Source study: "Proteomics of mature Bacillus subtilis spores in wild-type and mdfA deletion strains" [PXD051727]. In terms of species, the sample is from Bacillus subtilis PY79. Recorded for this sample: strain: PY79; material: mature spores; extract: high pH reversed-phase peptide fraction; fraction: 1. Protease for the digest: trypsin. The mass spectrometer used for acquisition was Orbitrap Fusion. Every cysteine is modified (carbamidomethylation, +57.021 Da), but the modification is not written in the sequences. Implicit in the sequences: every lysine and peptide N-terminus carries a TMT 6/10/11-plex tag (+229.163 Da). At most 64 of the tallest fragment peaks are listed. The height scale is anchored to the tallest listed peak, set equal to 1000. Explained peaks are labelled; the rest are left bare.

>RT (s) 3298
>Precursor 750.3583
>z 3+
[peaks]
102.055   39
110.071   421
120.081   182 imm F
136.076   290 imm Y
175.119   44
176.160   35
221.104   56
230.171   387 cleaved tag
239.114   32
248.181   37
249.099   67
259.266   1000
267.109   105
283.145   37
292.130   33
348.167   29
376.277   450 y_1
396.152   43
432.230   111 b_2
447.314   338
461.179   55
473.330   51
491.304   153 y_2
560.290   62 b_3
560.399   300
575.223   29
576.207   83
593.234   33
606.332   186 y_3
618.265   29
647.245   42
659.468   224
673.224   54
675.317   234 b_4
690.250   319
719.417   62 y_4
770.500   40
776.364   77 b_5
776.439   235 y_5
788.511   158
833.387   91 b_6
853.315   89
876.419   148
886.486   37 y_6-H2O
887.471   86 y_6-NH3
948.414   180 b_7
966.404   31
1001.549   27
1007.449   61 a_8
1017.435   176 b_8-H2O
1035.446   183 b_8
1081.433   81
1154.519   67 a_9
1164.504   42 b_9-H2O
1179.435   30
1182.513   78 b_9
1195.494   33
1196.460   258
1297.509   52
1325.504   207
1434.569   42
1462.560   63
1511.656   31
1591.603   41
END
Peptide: SDQDTGN(deam)SFYQGLN(deam)DK
Reliability: 99%
Mods: deamidation on N7 and deamidation on N14
Molecular formula: C90[13C]8H147N21[15N]2O37
Theoretical neutral mass: 2248.0537 Da
Share of listed intensity explained: 41%
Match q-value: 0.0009
Precursor neutral mass: 2248.053 Da